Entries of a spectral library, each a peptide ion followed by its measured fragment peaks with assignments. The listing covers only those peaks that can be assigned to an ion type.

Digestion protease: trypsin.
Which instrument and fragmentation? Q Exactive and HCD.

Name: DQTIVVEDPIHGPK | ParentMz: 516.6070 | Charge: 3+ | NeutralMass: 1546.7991
MZ  I  label
244.092  1000  b2+
648.382  587  y6+
892.451  581  y8+
991.519  440  y9+
763.408  338  y7+
496.263  305  y9++
1090.583  303  y10+
324.695  298  y6++
545.798  285  y10++
244.165  282  y2+
227.066  255  b2-NH3+
327.130  232  b3-H2O+
129.102  229  y1-H2O+
438.246  227  y4+
301.187  195  y3+
345.140  185  b3+
314.207  173  internal-TIV
147.113  154  y1+
437.724  120  y8-H2O++
226.082  119  b2-H2O+
382.207  114  y7++
652.861  106  y12++
440.213  105  b4-H2O+
446.730  102  y8++
Assignment confidence: 0.99

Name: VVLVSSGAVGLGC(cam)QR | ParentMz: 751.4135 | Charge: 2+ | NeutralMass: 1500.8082
MZ  I  label
1091.525  1000  y11+
312.227  764  b3+
199.144  714  b2+
690.334  644  y6+
175.119  563  y1+
1004.492  359  y10+
917.457  347  y9+
171.149  310  a2+
789.406  300  y7+
520.228  281  y4+
1190.591  250  y12+
216.097  182  internal-SGA
285.155  173  internal-GAVG
1303.682  170  y13+
228.134  163  internal-GAV
Assignment confidence: 0.99

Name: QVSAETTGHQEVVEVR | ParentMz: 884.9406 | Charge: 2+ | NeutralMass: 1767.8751
MZ  I  label
876.434  1000  precursor-NH3++
875.939  392  precursor-H2O++
771.381  163  y14++
634.300  152  b12++
175.119  130  y1+
274.187  117  y2+
1541.746  102  y14+
1052.549  99  y9+
1254.648  95  y11+
200.139  74  a2+
616.296  71  b6+
1153.592  69  y10+
995.524  69  y8+
858.465  66  y7+
403.225  57  y3+
1383.668  53  y12+
Assignment confidence: 0.99

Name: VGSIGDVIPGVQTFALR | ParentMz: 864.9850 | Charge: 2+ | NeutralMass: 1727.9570
MZ  I  label
988.556  1000  y9+
1101.640  211  y10+
1372.755  146  y13+
610.317  87  b7-H2O+
511.250  87  b6-H2O+
628.330  80  b7+
529.261  70  b6+
1200.709  70  y11+
244.128  54  b3+
1315.731  47  y12+
339.202  44  b4-H2O+
723.402  43  b8-H2O+
735.416  40  y6+
226.118  40  b3-H2O+
741.414  39  b8+
600.335  39  a7+
385.209  36  internal-IGDV
357.213  33  b4+
173.128  33  internal-SI-CO
272.124  32  internal-GDV
175.119  31  y1+
329.219  31  a4+
891.507  30  y8+
494.783  29  y9++
120.081  27  immonium F
483.258  25  internal-PGVQT
201.123  25  internal-SI
971.533  24  y9-NH3+
185.128  22  internal-AL
286.140  21  internal-IGD
183.149  20  internal-IP-CO
129.102  18  a2+
157.097  17  b2+
211.144  16  internal-IP
213.159  16  internal-VI
258.145  14  internal-GSI
Assignment confidence: 0.99

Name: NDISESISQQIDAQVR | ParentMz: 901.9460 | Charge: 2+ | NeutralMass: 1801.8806
MZ  I  label
1044.541  1000  y9+
343.161  494  b3+
1460.732  490  y13+
230.077  467  b2+
1244.658  386  y11+
588.309  353  y5+
829.455  314  y7+
201.123  283  internal-IS
1157.625  282  y10+
473.283  276  y4+
957.511  259  y8+
701.393  233  y6+
175.119  230  y1+
1373.699  166  y12+
412.181  154  b4-H2O+
628.253  149  b6-H2O+
402.246  127  y3+
274.187  125  y2+
430.191  124  b4+
229.118  115  internal-DI
646.264  102  b6+
541.224  92  b5-H2O+
741.340  88  b7-H2O+
1027.518  74  y9-NH3+
315.166  73  a3+
183.113  72  internal-IS-H2O
Assignment confidence: 0.99